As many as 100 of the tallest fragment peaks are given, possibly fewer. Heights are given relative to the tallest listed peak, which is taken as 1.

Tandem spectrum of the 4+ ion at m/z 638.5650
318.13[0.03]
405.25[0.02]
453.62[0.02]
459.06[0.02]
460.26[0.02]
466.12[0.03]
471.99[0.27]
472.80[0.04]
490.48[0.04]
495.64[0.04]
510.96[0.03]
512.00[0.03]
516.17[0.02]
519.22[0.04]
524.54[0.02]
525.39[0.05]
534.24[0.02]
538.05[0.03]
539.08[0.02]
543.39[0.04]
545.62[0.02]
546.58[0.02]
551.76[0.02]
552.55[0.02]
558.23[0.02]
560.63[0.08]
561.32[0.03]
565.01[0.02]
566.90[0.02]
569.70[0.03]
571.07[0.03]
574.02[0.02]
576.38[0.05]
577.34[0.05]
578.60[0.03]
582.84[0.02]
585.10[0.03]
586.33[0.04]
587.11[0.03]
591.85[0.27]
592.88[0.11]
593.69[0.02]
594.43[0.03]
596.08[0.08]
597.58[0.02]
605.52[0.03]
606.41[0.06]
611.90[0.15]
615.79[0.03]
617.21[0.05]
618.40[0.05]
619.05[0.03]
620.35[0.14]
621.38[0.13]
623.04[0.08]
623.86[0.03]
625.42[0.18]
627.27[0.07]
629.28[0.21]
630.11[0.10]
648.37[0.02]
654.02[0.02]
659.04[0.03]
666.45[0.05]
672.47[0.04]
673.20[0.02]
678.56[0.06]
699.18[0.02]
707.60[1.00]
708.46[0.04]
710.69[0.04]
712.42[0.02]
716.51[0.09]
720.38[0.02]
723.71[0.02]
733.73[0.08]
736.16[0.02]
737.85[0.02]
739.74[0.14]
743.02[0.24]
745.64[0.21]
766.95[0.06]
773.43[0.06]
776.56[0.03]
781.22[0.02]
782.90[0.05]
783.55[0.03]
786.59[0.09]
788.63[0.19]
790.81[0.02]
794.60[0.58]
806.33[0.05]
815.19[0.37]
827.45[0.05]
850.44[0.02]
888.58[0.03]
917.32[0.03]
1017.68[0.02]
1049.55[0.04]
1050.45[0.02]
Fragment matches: 707.60 -> y14^2+; 471.99 -> y14^3+; 743.02 -> y15^2+; 786.59 -> y16^2+; 815.19 -> y17^2+; 611.90 -> y19^3+; 716.51 -> y22^3+; 745.64 -> y23^3+; 794.60 -> y24^3+; 318.13 -> b3; 405.25 -> b4; 519.22 -> b5; 648.37 -> b6; 620.35 -> a6
Proposed peptides:
- GLFSNEAGM[Oxidation]GSAPNAAATAHVTHPVK: 99%
Molecular formula: C109H171N33O36S
Precursor mass error: +0.9 ppm
Share of listed intensity explained: 45%
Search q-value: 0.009
Precursor neutral mass: 2550.231 Da
Order not fixed by the main ion series: G1-L2, G8-M9, P13-K26

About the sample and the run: Origin (species): Clostridioides difficile 050-P50-2011. The sample: material: cells (cytoplasmic proteome); genotype: wild type; treatment: low iron; dose: 0.2 µM iron; time: exponential growth phase; medium: Clostridium difficile minimal medium (CDMM). Peptides were produced with trypsin as the protease. Recorded with CID fragmentation (instrument: LTQ Orbitrap Elite). Fragment m/z values are accurate only to about 0.5.